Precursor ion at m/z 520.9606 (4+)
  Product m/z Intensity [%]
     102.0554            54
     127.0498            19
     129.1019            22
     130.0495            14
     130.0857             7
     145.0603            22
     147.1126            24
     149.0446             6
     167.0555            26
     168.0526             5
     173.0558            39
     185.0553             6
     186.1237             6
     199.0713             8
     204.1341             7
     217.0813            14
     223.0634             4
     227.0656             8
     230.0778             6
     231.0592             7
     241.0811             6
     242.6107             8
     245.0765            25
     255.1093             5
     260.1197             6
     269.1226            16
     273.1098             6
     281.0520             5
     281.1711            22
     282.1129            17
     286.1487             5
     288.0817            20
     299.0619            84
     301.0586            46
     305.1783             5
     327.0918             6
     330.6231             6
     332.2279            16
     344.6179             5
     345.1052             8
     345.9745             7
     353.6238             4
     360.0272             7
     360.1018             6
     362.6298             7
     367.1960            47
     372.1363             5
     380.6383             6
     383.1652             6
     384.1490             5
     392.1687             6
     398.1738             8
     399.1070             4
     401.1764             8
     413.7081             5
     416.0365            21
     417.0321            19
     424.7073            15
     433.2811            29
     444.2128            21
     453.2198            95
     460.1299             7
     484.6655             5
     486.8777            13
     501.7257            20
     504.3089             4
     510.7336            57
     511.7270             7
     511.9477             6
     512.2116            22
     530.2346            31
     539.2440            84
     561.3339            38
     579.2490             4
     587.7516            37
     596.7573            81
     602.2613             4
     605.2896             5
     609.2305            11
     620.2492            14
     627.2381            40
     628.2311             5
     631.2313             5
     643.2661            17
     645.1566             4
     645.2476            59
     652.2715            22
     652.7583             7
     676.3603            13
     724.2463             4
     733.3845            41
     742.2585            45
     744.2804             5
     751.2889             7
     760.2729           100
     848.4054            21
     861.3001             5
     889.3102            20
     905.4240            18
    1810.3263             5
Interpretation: ERDEDDEDGDGDGDGATGKK, probability 99%
Molecular formula: C78H121N25O42
Calculated monoisotopic mass: 2079.8101 Da
Error: +1.5 ppm
Matched intensity: 72%
Bonds covered: 16 of 19
From protein: Methionine aminopeptidase 2 (METAP2, P50579)
Residues: 80-99
Protein's organism: Homo sapiens
Precursor neutral mass: 2079.813 Da
Residues the ladder does not order: E1-R2, E4-D5, G18-K19
Identified fragments:
* 102.0554 = a1
* 129.1019 = y1-H2O
* 130.0857 = y1-NH3
* 145.0603 = int. DG-CO
* 147.1126 = y1
* 173.0558 = int. DG
* 186.1237 = int. GK
* 217.0813 = int. DE-CO
* 227.0656 = int. DE-H2O
* 230.0778 = int. GDG
* 231.0592 = int. DD
* 245.0765 = int. DE
* 269.1226 = b2-NH3
* 281.1711 = y6 2+
* 286.1487 = b2
* 288.0817 = int. DGD
* 332.2279 = y3
* 345.1052 = int. DGDG
* 360.1018 = int. DED
* 367.1960 = y8 2+
* 380.6383 = b6 2+
* 383.1652 = b3-H2O
* 384.1490 = b3-NH3
* 398.1738 = y13 3+
* 401.1764 = b3
* 424.7073 = y9 2+
* 433.2811 = y4
* 444.2128 = y10-H2O 2+
* 453.2198 = y10 2+
* 501.7257 = y11-H2O 2+
* 504.3089 = y5
* 510.7336 = y11 2+
* 512.2116 = b4-H2O
* 530.2346 = y12-H2O 2+
* 539.2440 = y12 2+
* 561.3339 = y6
* 587.7516 = y13-H2O 2+
* 596.7573 = y13 2+
* 627.2381 = b5-H2O
* 645.2476 = b5
* 652.2715 = y14-H2O 2+
* 652.7583 = y14-NH3 2+
* 676.3603 = y7
* 733.3845 = y8
* 742.2585 = b6-H2O
* 760.2729 = b6
* 848.4054 = y9
* 889.3102 = b7
* 905.4240 = y10

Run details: Taxon: Homo sapiens. The enzyme used for digestion was trypsin. Fragment ions were generated by HCD.